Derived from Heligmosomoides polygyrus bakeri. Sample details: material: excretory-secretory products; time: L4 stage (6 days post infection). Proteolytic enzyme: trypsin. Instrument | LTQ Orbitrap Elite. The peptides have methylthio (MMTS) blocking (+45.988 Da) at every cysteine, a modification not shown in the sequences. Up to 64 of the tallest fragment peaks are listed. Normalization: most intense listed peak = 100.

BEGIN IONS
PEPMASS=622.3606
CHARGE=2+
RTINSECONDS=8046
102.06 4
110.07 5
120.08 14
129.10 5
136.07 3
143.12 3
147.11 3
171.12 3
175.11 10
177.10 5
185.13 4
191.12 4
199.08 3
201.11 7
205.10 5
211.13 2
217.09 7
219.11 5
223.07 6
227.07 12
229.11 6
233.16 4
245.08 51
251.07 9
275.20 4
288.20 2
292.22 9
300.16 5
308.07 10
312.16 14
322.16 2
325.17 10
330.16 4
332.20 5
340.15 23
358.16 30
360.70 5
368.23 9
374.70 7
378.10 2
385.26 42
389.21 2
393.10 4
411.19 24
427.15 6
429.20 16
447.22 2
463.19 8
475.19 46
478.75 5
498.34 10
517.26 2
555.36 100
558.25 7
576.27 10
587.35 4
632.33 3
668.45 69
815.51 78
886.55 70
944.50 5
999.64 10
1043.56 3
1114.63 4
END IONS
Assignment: EDIAFLGIPIR, fairly confident, 90%
Modified residues: none | Elemental formula: C58H94N14O16 | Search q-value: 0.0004 | Protein: PB1 domain-containing protein (HPBE_LOCUS14765, A0A183G0W6) | Location: 57-67 | Species: Heligmosomoides polygyrus
Labelled peaks:
  120.08 F immonium
  185.13 internal IA
  191.12 internal AF-CO
  219.11 internal AF
  245.08 b2+
  288.20 y2+
  300.16 internal DIA
  330.16 a3+
  332.20 internal IAF
  340.15 b3-H2O+
  358.16 b3+
  368.23 y3-NH3+
  385.26 y3+
  389.21 internal AFLG
  411.19 b4-H2O+
  429.20 b4+
  447.22 internal DIAF
  498.34 y4+
  555.36 y5+
  558.25 b5-H2O+
  576.27 b5+
  668.45 y6+
  815.51 y7+
  886.55 y8+
  999.64 y9+